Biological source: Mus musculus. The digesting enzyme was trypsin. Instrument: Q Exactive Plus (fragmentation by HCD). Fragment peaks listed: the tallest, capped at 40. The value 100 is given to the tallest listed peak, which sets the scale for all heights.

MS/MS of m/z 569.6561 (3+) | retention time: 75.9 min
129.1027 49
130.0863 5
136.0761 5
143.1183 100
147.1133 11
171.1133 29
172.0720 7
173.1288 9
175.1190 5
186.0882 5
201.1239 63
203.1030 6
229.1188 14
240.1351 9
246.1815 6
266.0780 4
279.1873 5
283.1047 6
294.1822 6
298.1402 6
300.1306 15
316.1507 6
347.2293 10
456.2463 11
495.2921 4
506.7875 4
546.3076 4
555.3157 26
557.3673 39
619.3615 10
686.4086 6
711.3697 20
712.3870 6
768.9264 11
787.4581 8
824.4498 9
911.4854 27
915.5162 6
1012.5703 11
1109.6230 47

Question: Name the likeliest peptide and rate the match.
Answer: GLNGQKPPGATEPITVK
Conf.: very strong, 99%

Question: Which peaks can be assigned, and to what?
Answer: y1-H2O (129.1027), y1-NH3 (130.0863), a2 (143.1183), y1 (147.1133), b2 (171.1133), int(NG) (172.0720), int(TV-CO) (173.1288), int(GQ) (186.0882), int(TV) (201.1239), y2 (246.1815), y5++ (279.1873), int(NGQ) (300.1306), y3 (347.2293), y10++ (506.7875), y11-H2O++ (546.3076), y11++ (555.3157), y5 (557.3673), y12++ (619.3615), y6 (686.4086), y15++ (768.9264), y7 (787.4581), y9 (915.5162), y10 (1012.5703), y11 (1109.6230)